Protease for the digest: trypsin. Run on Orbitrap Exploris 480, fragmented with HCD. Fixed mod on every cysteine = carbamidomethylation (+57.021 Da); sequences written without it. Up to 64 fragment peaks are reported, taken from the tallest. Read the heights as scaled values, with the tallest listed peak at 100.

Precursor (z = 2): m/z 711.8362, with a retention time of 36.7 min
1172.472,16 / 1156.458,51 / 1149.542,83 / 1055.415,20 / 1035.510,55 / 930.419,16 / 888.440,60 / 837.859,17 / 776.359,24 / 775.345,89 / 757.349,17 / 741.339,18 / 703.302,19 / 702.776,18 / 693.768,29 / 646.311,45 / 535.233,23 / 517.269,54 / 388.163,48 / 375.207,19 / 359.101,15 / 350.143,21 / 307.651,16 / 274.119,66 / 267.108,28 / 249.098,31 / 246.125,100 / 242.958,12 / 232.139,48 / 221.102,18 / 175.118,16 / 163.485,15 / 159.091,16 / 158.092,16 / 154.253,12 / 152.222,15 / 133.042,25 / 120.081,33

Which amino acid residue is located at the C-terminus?
Arginine, written R.

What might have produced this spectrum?
CLNFLEEPTSGR (0.99)

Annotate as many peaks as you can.
imm. F = 120.081; a1+ = 133.042; y1-NH3+ = 158.092; y1+ = 175.118; y2+ = 232.139; a2+ = 246.125; b2+ = 274.119; b3+ = 388.163; y5+ = 517.269; b4+ = 535.233; y6+ = 646.311; y7-H2O+ = 757.349; y7+ = 775.345; y8+ = 888.440; y9+ = 1035.510; y10+ = 1149.542

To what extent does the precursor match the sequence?
The m/z should be 711.8377 in theory, so the error is -2.2 ppm.

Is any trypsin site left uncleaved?
No.

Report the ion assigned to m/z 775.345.
The peak at m/z 775.345 is y7+: the last 7 residues (EEPTSGR), charge 1+.

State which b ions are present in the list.
b2, b3 and b4.